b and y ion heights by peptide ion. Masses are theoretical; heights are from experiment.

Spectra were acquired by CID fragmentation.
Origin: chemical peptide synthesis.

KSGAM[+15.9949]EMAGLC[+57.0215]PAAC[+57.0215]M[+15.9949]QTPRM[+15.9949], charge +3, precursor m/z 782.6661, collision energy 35
-----
    273.156, 0.9 <b3>
    322.154, 5.2 <y2>
    344.193, 4.8 <b4>
    376.159, 2.7 <b7(2+)>
    398.178, 3.1 <y6(2+)>
    419.207, 39.3 <y3>
    440.189, 0.9 <b9(2+)>
    478.193, 8.3 <y7(2+)>
    491.228, 3.5 <b5>
    513.712, 6.0 <y8(2+)>
    520.255, 15.2 <y4>
    549.230, 4.1 <y9(2+)>
    597.757, 67.7 <y10(2+)>
    620.271, 7.6 <b6>
    625.272, 7.1 <b12(2+)>
    648.313, 9.3 <y5>
    660.791, 24.7 <b13(2+)>
    677.772, 34.5 <y11(2+)>
    696.309, 17.8 <b14(2+)>
    734.314, 32.7 <y12(2+)>
    751.311, 100.0 <b7>
    762.825, 16.2 <y13(2+)>
    776.325, 7.3 <b15(2+)>
    795.349, 7.8 <y6>
    798.344, 7.0 <y14(2+)>
    822.348, 7.0 <b8>
    879.370, 2.5 <b9>
    913.872, 17.5 <b17(2+)>
    928.385, 13.3 <y16(2+)>
    955.379, 34.3 <y7>
    964.396, 73.2 <b18(2+)>
    992.454, 19.0 <b10>
    1001.903, 4.1 <y17(2+)>
    1012.922, 7.4 <b19(2+)>
    1026.417, 27.0 <y8>
    1037.421, 0.8 <y18(2+)>
    1090.973, 14.4 <b20(2+)>
    1097.454, 2.5 <y9>
    1109.448, 9.6 <y20(2+)>
    1152.485, 22.8 <b11>
    1194.506, 17.2 <y10>
    1249.537, 2.9 <b12>
    1320.574, 4.2 <b13>
    1354.537, 2.1 <y11>
    1391.612, 2.6 <b14>
-----

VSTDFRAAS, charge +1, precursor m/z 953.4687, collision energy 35
-----
    288.155, 0.1 <b3>
    403.182, 0.5 <b4>
    404.225, 1.3 <y4>
    550.251, 1.2 <b5>
    551.294, 100.0 <y5>
    666.321, 1.9 <y6>
    706.352, 11.8 <b6>
    767.368, 1.2 <y7>
    777.389, 3.2 <b7>
    848.426, 15.1 <b8>
    854.400, 0.6 <y8>
-----

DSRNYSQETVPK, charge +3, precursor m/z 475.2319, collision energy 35
-----
    147.113, 1.9 <y1>
    180.087, 0.1 <b3(2+)>
    203.066, 2.9 <b2>
    222.644, 0.6 <y4(2+)>
    237.109, 0.5 <b4(2+)>
    244.166, 52.3 <y2>
    287.166, 4.0 <y5(2+)>
    318.640, 15.3 <b5(2+)>
    343.234, 12.5 <y3>
    351.195, 21.3 <y6(2+)>
    359.167, 3.3 <b3>
    362.156, 78.0 <b6(2+)>
    394.711, 21.9 <y7(2+)>
    426.186, 38.3 <b7(2+)>
    444.282, 42.1 <y4>
    473.210, 0.9 <b4>
    490.707, 19.5 <b8(2+)>
    541.231, 18.4 <b9(2+)>
    573.324, 100.0 <y5>
    590.765, 21.2 <b10(2+)>
    611.315, 13.5 <y10(2+)>
    636.274, 22.7 <b5>
    701.383, 76.0 <y6>
    723.306, 17.4 <b6>
    788.415, 13.8 <y7>
    851.364, 4.3 <b7>
    951.478, 0.1 <y8>
    980.407, 0.8 <b8>
    1065.521, 0.2 <y9>
    1081.454, 1.1 <b9>
    1180.523, 0.4 <b10>
-----

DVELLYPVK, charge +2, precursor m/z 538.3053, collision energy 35
-----
    215.103, 16.2 <b2>
    246.181, 0.7 <y2>
    310.194, 0.1 <y5(2+)>
    343.234, 29.6 <y3>
    344.145, 19.2 <b3>
    366.736, 0.2 <y6(2+)>
    431.258, 5.8 <y7(2+)>
    457.229, 31.9 <b4>
    480.792, 0.4 <y8(2+)>
    506.297, 100.0 <y4>
    570.313, 70.3 <b5>
    619.381, 29.0 <y5>
    732.465, 22.2 <y6>
    733.377, 31.6 <b6>
    830.429, 0.7 <b7>
    861.508, 49.5 <y7>
    929.498, 8.6 <b8>
-----

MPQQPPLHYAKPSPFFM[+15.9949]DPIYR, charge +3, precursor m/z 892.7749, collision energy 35
-----
    357.159, 2.4 <b3>
    451.266, 1.2 <y3>
    479.229, 0.3 <y7(2+)>
    485.218, 13.8 <b4>
    548.319, 38.0 <y4>
    552.763, 0.6 <y8(2+)>
    582.270, 5.7 <b5>
    582.287, 5.7 <b10(2+)>
    601.289, 6.6 <y9(2+)>
    646.334, 8.7 <b11(2+)>
    663.346, 3.4 <y5>
    679.323, 3.2 <b6>
    693.332, 12.0 <y11(2+)>
    738.377, 6.0 <b13(2+)>
    757.379, 8.3 <y12(2+)>
    786.903, 2.9 <b14(2+)>
    792.407, 5.0 <b7>
    810.381, 5.0 <y6>
    860.437, 6.0 <b15(2+)>
    874.429, 4.9 <y14(2+)>
    929.466, 3.6 <b8>
    933.972, 4.7 <b16(2+)>
    942.959, 6.2 <y15(2+)>
    957.450, 4.8 <y7>
    999.501, 4.6 <y16(2+)>
    1007.489, 2.6 <b17(2+)>
    1065.003, 60.2 <b18(2+)>
    1092.530, 2.9 <b9>
    1096.553, 100.0 <y18(2+)>
    1104.518, 4.8 <y8>
    1160.583, 9.1 <y19(2+)>
    1163.567, 5.9 <b10>
    1201.571, 3.8 <y9>
    1224.612, 3.8 <y20(2+)>
    1251.603, 2.4 <b21(2+)>
    1273.138, 1.8 <y21(2+)>
    1291.662, 8.0 <b11>
    1385.656, 16.3 <y11>
    1475.746, 0.6 <b13>
    1513.751, 1.3 <y12>
    1584.788, 0.7 <y13>
-----

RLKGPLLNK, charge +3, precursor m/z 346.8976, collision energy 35
-----
    131.081, 1.5 <y2(2+)>
    147.113, 19.1 <y1>
    187.624, 0.1 <y3(2+)>
    199.647, 4.4 <b3(2+)>
    228.158, 13.0 <b4(2+)>
    244.166, 6.5 <y4(2+)>
    261.156, 11.1 <y2>
    270.192, 24.0 <b2>
    276.684, 17.4 <b5(2+)>
    292.692, 58.6 <y5(2+)>
    321.203, 52.5 <y6(2+)>
    333.227, 42.1 <b6(2+)>
    374.240, 40.6 <y3>
    385.250, 1.7 <y7(2+)>
    389.769, 31.9 <b7(2+)>
    398.287, 100.0 <b3>
    441.792, 2.7 <y8(2+)>
    446.790, 20.4 <b8(2+)>
    487.324, 43.4 <y4>
    552.362, 1.1 <b5>
    584.377, 8.9 <y5>
    641.398, 12.0 <y6>
    665.446, 4.0 <b6>
    769.493, 0.8 <y7>
    778.530, 0.9 <b7>
    882.577, 0.1 <y8>
-----

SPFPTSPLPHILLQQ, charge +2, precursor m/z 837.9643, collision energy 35
-----
    275.135, 7.9 <y2>
    332.160, 10.9 <b3>
    388.219, 7.2 <y3>
    424.753, 3.8 <y7(2+)>
    429.213, 1.9 <b4>
    481.295, 0.8 <y8(2+)>
    501.303, 14.4 <y4>
    530.261, 9.0 <b5>
    531.274, 11.0 <b10(2+)>
    573.338, 4.2 <y10(2+)>
    587.816, 9.8 <b11(2+)>
    614.387, 9.3 <y5>
    617.293, 17.7 <b6>
    644.358, 12.0 <b12(2+)>
    672.388, 100.0 <y12(2+)>
    714.346, 16.7 <b7>
    745.922, 52.3 <y13(2+)>
    751.446, 28.0 <y6>
    764.930, 96.5 <b14(2+)>
    794.448, 61.1 <y14(2+)>
    827.430, 33.0 <b8>
    848.499, 34.0 <y7>
    924.483, 5.6 <b9>
    1058.636, 43.9 <y9>
    1061.542, 17.8 <b10>
    1145.668, 25.8 <y10>
    1174.625, 32.0 <b11>
    1246.715, 12.1 <y11>
    1287.710, 29.2 <b12>
    1343.768, 40.2 <y12>
    1400.794, 63.4 <b13>
    1490.837, 7.6 <y13>
    1528.852, 9.4 <b14>
-----

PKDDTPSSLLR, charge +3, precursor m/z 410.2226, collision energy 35
-----
    171.095, 0.2 <b3(2+)>
    175.119, 2.1 <y1>
    201.147, 2.0 <y3(2+)>
    226.155, 1.8 <b2>
    228.608, 2.8 <b4(2+)>
    244.663, 4.9 <y4(2+)>
    279.132, 14.7 <b5(2+)>
    288.179, 17.7 <y5(2+)>
    288.203, 17.7 <y2>
    327.658, 29.7 <b6(2+)>
    336.706, 100.0 <y6(2+)>
    341.182, 2.0 <b3>
    371.174, 26.7 <b7(2+)>
    387.229, 8.7 <y7(2+)>
    401.287, 20.1 <y3>
    414.690, 0.5 <b8(2+)>
    444.743, 0.3 <y8(2+)>
    456.209, 11.8 <b4>
    471.232, 6.8 <b9(2+)>
    488.319, 42.8 <y4>
    502.256, 0.9 <y9(2+)>
    527.774, 1.0 <b10(2+)>
    557.257, 42.7 <b5>
    566.304, 3.6 <y10(2+)>
    575.351, 30.7 <y5>
    654.309, 5.2 <b6>
    672.404, 13.2 <y6>
    741.341, 2.7 <b7>
    773.452, 0.9 <y7>
    828.373, 0.6 <b8>
    888.479, 0.1 <y8>
    941.457, 0.1 <b9>
-----

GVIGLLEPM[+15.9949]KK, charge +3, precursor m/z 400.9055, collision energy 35
-----
    147.113, 0.4 <y1>
    157.097, 9.0 <b2>
    260.152, 0.5 <y4(2+)>
    270.181, 3.3 <b3>
    324.673, 0.9 <y5(2+)>
    327.203, 1.0 <b4>
    381.215, 1.9 <y6(2+)>
    437.757, 1.9 <y7(2+)>
    440.287, 0.3 <b5>
    466.268, 29.7 <y8(2+)>
    519.296, 0.4 <y4>
    522.810, 100.0 <y9(2+)>
    553.371, 0.3 <b6>
    572.344, 0.3 <y10(2+)>
    648.339, 0.1 <y5>
    682.413, 0.2 <b7>
    761.423, 0.1 <y6>
-----

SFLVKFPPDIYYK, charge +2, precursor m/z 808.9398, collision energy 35
-----
    235.108, 5.1 <b2>
    310.176, 4.8 <y2>
    348.192, 26.8 <b3>
    361.715, 0.4 <b6(2+)>
    410.242, 0.3 <b7(2+)>
    447.260, 16.6 <b4>
    448.232, 3.1 <y7(2+)>
    473.239, 5.3 <y3>
    516.282, 0.4 <b9(2+)>
    572.824, 1.2 <b10(2+)>
    575.355, 6.0 <b5>
    585.813, 5.2 <y9(2+)>
    586.324, 21.0 <y4>
    635.348, 9.6 <y10(2+)>
    654.355, 3.4 <b11(2+)>
    691.890, 7.3 <y11(2+)>
    701.350, 3.2 <y5>
    722.424, 46.7 <b6>
    735.887, 2.7 <b12(2+)>
    765.424, 6.5 <y12(2+)>
    798.403, 5.4 <y6>
    819.476, 1.0 <b7>
    895.456, 100.0 <y7>
    916.529, 0.7 <b8>
    1031.556, 10.9 <b9>
    1042.524, 86.4 <y8>
    1144.640, 6.9 <b10>
    1170.619, 33.7 <y9>
    1269.688, 8.3 <y10>
    1307.703, 5.6 <b11>
    1382.772, 0.9 <y11>
    1470.767, 4.1 <b12>
-----

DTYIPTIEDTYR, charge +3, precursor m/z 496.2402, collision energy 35
-----
    175.119, 4.3 <y1>
    217.082, 45.3 <b2>
    220.119, 0.6 <y3(2+)>
    338.182, 5.4 <y2>
    342.153, 10.4 <y5(2+)>
    380.145, 44.1 <b3>
    398.695, 11.4 <y6(2+)>
    439.230, 12.3 <y3>
    449.219, 7.5 <y7(2+)>
    493.229, 0.3 <b4>
    554.257, 62.0 <y4>
    554.288, 62.0 <y9(2+)>
    590.282, 8.3 <b5>
    635.819, 100.0 <y10(2+)>
    683.299, 31.5 <y5>
    686.343, 5.1 <y11(2+)>
    691.330, 16.0 <b6>
    796.384, 6.8 <y6>
    804.414, 12.0 <b7>
    897.431, 1.8 <y7>
    933.456, 1.5 <b8>
    994.484, 3.3 <y8>
-----

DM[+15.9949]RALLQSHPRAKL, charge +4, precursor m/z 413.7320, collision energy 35
-----
    132.102, 1.4 <y1>
    163.117, 0.1 <y4(3+)>
    166.121, 0.2 <y3(2+)>
    210.089, 2.9 <b3(2+)>
    241.154, 0.2 <y6(3+)>
    244.171, 0.6 <y4(2+)>
    245.608, 8.0 <b4(2+)>
    260.197, 0.5 <y2>
    263.070, 1.0 <b2>
    270.164, 3.5 <y7(3+)>
    292.698, 5.9 <y5(2+)>
    302.150, 15.4 <b5(2+)>
    312.851, 9.1 <y8(3+)>
    331.234, 0.8 <y3>
    350.545, 32.0 <y9(3+)>
    358.692, 20.1 <b6(2+)>
    361.227, 9.0 <y6(2+)>
    388.240, 3.3 <y10(3+)>
    389.198, 4.8 <b10(3+)>
    404.743, 67.8 <y7(2+)>
    419.171, 2.7 <b3>
    422.721, 2.4 <b7(2+)>
    463.953, 17.3 <y12(3+)>
    464.910, 1.5 <b12(3+)>
    466.237, 1.8 <b8(2+)>
    468.772, 69.1 <y8(2+)>
    487.335, 1.1 <y4>
    490.208, 14.7 <b4>
    507.609, 12.0 <b13(3+)>
    512.965, 1.7 <y13(3+)>
    525.314, 100.0 <y9(2+)>
    534.766, 1.6 <b9(2+)>
    581.856, 10.2 <y10(2+)>
    583.293, 2.6 <b10(2+)>
    584.388, 7.0 <y5>
    603.292, 31.0 <b5>
    617.375, 0.8 <y11(2+)>
    661.343, 0.7 <b11(2+)>
    695.425, 0.6 <y12(2+)>
    716.376, 3.3 <b6>
    721.447, 1.2 <y6>
    808.479, 1.0 <y7>
    844.435, 0.3 <b7>
    936.537, 0.1 <y8>
-----